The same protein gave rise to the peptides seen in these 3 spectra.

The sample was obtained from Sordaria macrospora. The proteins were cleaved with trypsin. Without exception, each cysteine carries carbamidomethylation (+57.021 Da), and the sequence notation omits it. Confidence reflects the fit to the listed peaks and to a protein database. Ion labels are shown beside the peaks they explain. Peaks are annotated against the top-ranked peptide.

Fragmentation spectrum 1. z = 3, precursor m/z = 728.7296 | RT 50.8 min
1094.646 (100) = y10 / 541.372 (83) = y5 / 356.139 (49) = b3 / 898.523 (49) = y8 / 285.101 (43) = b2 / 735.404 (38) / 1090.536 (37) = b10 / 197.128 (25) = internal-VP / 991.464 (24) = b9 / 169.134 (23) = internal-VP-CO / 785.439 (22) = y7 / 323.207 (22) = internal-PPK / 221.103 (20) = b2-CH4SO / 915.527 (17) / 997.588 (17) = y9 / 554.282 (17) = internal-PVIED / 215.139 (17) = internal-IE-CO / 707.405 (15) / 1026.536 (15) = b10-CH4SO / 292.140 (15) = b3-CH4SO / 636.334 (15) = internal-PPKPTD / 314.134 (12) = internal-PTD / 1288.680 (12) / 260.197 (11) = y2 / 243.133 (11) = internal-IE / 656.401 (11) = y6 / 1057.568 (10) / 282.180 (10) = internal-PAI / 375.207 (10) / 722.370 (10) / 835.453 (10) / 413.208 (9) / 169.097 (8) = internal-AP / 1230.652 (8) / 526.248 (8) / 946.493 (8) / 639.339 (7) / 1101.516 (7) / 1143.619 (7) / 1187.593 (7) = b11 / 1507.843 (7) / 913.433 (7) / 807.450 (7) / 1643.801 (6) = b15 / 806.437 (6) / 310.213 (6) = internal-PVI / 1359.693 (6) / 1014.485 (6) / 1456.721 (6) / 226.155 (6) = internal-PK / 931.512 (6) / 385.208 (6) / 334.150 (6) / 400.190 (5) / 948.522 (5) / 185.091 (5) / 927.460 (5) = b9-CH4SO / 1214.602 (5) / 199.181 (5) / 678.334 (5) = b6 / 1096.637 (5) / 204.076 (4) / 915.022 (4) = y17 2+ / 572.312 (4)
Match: M[Oxidation]HAPPKPTDVPVIEDPAILK (99%)

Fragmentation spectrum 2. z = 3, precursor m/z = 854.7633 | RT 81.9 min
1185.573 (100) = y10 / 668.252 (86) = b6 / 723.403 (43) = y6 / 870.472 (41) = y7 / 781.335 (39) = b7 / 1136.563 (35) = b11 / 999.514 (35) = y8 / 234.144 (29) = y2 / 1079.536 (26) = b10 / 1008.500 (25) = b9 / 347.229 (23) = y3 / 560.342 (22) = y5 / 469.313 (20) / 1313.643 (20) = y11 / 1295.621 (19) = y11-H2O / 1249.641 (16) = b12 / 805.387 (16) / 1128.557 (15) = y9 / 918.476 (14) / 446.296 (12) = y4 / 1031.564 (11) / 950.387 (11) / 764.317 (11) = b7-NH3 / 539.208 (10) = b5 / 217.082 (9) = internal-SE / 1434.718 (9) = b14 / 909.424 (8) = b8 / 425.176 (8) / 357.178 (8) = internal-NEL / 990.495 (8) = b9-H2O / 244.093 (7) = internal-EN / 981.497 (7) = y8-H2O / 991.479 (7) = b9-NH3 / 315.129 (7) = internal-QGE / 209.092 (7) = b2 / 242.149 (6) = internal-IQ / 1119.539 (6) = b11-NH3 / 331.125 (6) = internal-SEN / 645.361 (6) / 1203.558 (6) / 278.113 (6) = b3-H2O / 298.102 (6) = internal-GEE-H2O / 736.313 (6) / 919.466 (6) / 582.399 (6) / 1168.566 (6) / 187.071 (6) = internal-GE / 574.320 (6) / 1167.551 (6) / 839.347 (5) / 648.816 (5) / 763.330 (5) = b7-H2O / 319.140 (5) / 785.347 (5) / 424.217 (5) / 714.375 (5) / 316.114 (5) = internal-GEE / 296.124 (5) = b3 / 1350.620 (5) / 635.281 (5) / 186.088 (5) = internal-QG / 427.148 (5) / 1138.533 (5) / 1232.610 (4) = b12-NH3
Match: [Gln->pyro-Glu]-QPSENELKVAGIQGEEFYNVLSK (99%)

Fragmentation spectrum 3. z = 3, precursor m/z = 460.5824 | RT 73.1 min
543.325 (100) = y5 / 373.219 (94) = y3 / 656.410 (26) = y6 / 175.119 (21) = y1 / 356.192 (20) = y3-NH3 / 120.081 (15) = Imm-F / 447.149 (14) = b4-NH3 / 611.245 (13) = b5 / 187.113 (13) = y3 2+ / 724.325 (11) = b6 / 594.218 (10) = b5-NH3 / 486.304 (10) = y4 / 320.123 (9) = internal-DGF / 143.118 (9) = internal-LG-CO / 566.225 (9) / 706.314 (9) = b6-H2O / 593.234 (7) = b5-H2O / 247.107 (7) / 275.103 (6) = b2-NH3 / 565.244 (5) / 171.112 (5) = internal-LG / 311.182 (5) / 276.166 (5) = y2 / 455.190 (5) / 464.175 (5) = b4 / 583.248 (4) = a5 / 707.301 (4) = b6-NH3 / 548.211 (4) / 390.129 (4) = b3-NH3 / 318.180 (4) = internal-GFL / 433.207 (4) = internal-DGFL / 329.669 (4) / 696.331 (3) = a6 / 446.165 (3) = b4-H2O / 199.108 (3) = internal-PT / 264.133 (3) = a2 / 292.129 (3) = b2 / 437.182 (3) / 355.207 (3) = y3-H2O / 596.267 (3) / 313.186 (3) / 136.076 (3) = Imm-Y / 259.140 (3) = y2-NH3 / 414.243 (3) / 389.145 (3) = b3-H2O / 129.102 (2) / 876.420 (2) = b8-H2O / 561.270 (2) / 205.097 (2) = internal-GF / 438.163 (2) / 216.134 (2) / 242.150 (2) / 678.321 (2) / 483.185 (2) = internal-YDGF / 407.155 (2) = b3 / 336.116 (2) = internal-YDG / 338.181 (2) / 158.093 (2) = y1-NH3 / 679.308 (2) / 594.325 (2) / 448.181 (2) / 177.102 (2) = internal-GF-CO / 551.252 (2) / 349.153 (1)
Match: QYDGFLLGIPTR (99%)

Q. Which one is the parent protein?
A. Flavodoxin-like domain-containing protein (SMACR_00501, A0A8S8ZX84).

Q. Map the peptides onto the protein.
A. MHAPPKPTDVPVIEDPAILK (51-70), QYDGFLLGIPTR (71-82), QPSENELKVAGIQGEEFYNVLSK (179-201).

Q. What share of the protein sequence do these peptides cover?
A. That is 55 of 205 residues, so 27%.